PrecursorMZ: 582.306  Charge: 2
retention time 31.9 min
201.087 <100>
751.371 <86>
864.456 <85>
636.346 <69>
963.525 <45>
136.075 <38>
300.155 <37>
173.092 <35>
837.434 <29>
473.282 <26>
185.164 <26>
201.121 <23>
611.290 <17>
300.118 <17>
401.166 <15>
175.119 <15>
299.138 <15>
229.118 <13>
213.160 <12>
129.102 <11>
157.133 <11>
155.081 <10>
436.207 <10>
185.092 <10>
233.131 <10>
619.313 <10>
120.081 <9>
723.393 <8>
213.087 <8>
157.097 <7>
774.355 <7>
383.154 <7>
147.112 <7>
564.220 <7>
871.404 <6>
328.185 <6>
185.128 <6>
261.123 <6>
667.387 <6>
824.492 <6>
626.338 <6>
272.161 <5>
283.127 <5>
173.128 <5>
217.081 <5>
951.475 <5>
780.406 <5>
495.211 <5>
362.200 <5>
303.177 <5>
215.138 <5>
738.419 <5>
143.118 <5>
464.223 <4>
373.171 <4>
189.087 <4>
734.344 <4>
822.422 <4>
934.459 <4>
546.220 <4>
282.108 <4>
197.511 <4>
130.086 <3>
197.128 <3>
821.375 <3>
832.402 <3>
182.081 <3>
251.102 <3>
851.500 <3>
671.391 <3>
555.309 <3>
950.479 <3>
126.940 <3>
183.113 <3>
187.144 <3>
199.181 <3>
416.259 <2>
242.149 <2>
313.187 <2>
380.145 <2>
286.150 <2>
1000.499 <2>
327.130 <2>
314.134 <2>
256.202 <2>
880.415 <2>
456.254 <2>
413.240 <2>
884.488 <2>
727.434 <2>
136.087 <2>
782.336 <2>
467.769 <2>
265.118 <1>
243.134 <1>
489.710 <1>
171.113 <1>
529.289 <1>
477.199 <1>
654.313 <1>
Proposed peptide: AEVLDYGLQR (almost certain)
PTMs: none; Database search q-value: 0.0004; Stretches of unproven order: A1-E2
Explained peaks:
175.119	y1
303.177	y2
416.259	y3
473.282	y4
636.346	y5
751.371	y6
864.456	y7
963.525	y8
201.087	b2
300.155	b3
413.240	b4
286.150	y2-17
456.254	y4-17
619.313	y5-17
734.344	y6-17
173.092	a2
272.161	a3
143.118	internal GL-28
171.113	internal GL
185.164	internal VL-28
213.160	internal VL
229.118	internal EV
242.149	internal LQ
328.185	internal VLD
136.075	imm. Y
Another precursor seems to contribute: YYGGPPPWAR, charge 2, m/z 582.29; its peaks: y4 529.289, y5 626.338, y6 723.393, y8 837.434, y9 1000.499

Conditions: The digesting enzyme was trypsin. Fragmentation mode: HCD.